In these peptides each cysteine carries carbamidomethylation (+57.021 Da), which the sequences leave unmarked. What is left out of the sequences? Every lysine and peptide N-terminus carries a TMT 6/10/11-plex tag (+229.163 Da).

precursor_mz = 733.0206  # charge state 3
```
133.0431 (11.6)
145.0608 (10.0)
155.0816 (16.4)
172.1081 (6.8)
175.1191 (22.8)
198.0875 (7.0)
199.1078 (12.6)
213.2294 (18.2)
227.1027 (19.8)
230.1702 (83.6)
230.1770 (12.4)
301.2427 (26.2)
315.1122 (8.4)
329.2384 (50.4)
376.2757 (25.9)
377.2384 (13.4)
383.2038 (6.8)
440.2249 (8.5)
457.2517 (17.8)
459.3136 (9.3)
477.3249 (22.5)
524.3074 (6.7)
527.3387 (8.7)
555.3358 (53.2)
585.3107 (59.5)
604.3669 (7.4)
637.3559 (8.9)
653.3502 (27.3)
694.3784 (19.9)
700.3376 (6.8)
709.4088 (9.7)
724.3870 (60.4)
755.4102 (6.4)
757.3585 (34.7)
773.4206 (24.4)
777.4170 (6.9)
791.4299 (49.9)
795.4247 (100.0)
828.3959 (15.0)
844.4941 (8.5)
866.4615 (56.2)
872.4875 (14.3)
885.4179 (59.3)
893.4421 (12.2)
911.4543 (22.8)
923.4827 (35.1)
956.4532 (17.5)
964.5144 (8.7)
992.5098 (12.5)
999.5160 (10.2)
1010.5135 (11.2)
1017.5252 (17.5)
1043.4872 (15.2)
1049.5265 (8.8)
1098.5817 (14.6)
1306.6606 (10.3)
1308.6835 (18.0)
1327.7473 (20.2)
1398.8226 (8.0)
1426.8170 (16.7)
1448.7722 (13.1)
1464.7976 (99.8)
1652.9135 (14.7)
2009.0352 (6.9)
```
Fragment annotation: 145.06 [internal-GS], 155.08 [internal-GP], 175.12 [y1], 230.17 [intact tag], 377.24 [b1], 383.20 [y3-17], 440.22 [y4-17], 457.25 [y4], 524.31 [b2], 585.31 [y6], 653.35 [b3], 700.34 [y7], 724.39 [b4], 757.36 [y8], 777.42 [b5-18], 795.42 [b5], 828.40 [y9], 866.46 [b6], 885.42 [y10], 923.48 [b7], 956.45 [y11], 992.51 [b8-18], 1010.51 [b8], 1043.49 [y12], 1049.53 [b9-18]
Peptide matches:
1. FFEAAAGSGSSAGAGDGAGPQR | 0.99
Calculated mass: 2196.0399 Da
Precursor mass error: +0.0 ppm
Matched intensity: 49%
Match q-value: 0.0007
From protein: Uncharacterized protein MISP3 (MISP3, Q96FF7)
Position in protein: 102-123
Taxon: Homo sapiens
Precursor neutral mass: 2196.040 Da
Order not shown by the fragments: G9-S10, G17-A18, G19-Q21

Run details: In terms of species, the sample is from Homo sapiens. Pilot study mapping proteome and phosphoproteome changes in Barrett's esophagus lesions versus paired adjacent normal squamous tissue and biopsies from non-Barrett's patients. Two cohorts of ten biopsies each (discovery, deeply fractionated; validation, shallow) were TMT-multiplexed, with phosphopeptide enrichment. Sample conditions: material: esophageal biopsy; multiplexed: Barrett's esophagus, paired adjacent normal and non-Barrett's control biopsies. Digestion protease: trypsin. Instrument: Q Exactive HF-X. Where isotope peaks gave a fragment's charge, it was converted to its singly charged m/z.